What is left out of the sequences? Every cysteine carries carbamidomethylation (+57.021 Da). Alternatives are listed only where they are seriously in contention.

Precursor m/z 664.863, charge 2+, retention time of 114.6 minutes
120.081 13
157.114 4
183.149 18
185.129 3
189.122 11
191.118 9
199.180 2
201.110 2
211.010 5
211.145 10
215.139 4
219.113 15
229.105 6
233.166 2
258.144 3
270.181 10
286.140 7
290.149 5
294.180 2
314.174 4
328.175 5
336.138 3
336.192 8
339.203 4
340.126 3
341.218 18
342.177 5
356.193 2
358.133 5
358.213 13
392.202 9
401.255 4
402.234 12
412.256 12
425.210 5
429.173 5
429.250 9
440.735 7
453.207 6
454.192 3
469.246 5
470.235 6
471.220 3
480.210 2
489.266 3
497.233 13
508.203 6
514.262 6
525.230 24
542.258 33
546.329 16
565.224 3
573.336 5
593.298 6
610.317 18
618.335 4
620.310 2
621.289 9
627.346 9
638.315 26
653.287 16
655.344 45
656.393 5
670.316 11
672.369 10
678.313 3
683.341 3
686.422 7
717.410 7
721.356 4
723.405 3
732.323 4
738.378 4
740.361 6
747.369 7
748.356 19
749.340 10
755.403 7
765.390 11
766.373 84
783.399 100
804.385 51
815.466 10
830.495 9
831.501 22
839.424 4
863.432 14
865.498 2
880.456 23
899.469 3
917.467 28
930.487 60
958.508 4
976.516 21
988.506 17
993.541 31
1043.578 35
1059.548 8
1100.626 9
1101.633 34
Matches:
- LAENNIQPIFAV (0.99)
PTMs: none
Elemental formula: C61H97N15O18
Theoretical neutral mass: 1327.7136 Da
Matched intensity: 44%
Backbone bonds with an ion: 8 of 11
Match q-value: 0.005
Source protein: Integrin beta-2 (ITGB2, P05107)
Residues: 311-322
Cleavage: one end was not made by the enzyme
Explained peaks: immonium F (120.081), b2 (185.129), y2 (189.122), b3 (314.174), y3 (336.192), IQP internal (339.203), NNI internal (342.177), NIQ internal (356.193), PIF internal (358.213), AENN internal (429.173), PIFA internal (429.250), NNIQ internal (470.235), ENNI internal (471.220), a5 (514.262), b5-NH3 (525.230), b5 (542.258), y5 (546.329), a6 (627.346), b6-NH3 (638.315), b6 (655.344), a7 (755.403), b7-H2O (765.390), b7-NH3 (766.373), b7 (783.399), b8-NH3 (863.432), b8 (880.456), b9-NH3 (976.516), b9 (993.541)

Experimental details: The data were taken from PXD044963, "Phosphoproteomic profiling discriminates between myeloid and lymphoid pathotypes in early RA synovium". The sample derives from Homo sapiens. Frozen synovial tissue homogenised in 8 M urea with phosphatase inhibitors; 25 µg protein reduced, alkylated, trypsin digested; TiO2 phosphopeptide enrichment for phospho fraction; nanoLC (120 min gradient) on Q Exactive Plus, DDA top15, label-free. Digestion enzyme: trypsin.